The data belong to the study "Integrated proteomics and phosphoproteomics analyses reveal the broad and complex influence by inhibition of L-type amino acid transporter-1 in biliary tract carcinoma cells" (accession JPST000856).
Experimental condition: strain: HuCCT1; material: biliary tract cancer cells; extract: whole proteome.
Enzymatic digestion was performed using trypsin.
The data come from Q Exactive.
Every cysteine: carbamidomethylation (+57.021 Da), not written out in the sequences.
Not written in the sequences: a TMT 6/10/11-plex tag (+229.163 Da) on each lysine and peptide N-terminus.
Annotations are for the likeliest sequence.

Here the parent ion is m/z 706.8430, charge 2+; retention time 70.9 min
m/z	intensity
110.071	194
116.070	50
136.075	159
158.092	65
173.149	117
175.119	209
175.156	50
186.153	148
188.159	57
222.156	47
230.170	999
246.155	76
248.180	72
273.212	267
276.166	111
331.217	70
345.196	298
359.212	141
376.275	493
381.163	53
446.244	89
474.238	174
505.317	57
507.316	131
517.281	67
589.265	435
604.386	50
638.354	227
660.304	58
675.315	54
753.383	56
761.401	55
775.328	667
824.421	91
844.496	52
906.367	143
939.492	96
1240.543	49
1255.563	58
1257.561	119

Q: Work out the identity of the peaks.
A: y1 = 376.275; y2 = 507.316; y3 = 638.354; y4 = 753.383; y5 = 824.421; b1 = 345.196; b2 = 474.238; b3 = 589.265; b4 = 660.304; b5 = 775.328; b6 = 906.367; a2 = 446.244; intact tag = 230.170

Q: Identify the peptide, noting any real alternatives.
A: DEDADMMK
Reliability: 99%
Other candidates: none in contention